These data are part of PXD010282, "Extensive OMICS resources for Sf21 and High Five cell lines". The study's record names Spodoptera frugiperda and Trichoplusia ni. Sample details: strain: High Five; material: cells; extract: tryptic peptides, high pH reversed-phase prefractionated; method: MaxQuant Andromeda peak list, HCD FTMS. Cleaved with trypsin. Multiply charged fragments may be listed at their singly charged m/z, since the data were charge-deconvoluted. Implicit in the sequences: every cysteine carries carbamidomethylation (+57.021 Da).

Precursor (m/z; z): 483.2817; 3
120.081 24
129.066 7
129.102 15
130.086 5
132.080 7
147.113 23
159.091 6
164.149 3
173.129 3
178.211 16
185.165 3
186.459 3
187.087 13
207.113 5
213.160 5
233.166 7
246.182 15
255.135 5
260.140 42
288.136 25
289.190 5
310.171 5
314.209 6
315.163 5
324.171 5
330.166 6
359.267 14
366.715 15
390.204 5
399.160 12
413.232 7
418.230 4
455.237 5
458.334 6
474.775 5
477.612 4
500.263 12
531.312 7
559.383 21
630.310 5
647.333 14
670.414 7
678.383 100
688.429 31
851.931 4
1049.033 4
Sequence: KFHSFIETVLVK (secure)
Modifications: none | Formula: C70H110N16O17
Fragment matches: y6 = 688.429, Imm-F = 120.081, y1 = 147.113, y5 = 559.383, y2 = 246.182, y1-18 = 129.102, b5 = 647.333, y3 = 359.267, b4 = 500.263, y6-18 = 670.414, b3 = 413.232, internal ETV = 330.166, internal TVL = 314.209, y4 = 458.334, y1-17 = 130.086, b5-17 = 630.310, b5-18(2+) = 315.163, b5(2+) = 324.171, internal FIE = 390.204, prec-17(3+) = 477.612